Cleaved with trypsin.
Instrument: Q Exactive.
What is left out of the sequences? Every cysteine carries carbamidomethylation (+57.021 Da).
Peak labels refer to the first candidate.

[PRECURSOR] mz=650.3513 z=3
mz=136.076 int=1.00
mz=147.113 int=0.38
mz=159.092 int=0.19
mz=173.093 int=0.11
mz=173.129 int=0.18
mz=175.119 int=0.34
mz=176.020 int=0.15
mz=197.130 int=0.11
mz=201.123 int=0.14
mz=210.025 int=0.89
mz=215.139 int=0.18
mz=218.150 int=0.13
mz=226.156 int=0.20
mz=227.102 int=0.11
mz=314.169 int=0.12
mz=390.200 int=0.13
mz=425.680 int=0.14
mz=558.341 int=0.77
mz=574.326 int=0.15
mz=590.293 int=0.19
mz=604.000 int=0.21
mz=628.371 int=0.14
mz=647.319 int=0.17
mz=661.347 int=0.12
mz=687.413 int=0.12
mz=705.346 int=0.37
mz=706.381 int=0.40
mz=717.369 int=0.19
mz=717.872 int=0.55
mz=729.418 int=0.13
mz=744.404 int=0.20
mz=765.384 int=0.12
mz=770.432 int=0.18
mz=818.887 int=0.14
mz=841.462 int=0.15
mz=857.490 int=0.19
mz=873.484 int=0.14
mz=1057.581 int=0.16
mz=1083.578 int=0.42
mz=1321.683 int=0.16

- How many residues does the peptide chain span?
  Length: 17 residues.

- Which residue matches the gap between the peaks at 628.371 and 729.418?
  Between the peaks lies a gap of 101.047, matching threonine (T), for which the residue mass is 101.048.

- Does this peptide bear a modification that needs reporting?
  Negative.

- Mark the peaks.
  147.113 (y1); 558.341 (y4); 744.404 (y6); 857.490 (y7); 1057.581 (y9); 1321.683 (y11); 661.347 (y11++); 628.371 (b6); 729.418 (b7); 173.093 (internal TA); 197.130 (internal IT-H2O); 215.139 (internal IT); 226.156 (internal PK); 314.169 (internal AEL); 136.076 (immonium Y); 159.092 (immonium W)

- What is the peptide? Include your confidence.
  #1 VKDTAITYAELADPKWK: 0.99

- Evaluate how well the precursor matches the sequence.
  Expected m/z 650.3508; deviation +0.8 ppm.

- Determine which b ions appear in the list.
  b6 and b7.

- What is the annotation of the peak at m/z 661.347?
  Peak at m/z 661.347, assigned y11++: the last 11 residues (TYAELADPKWK), charge 2+.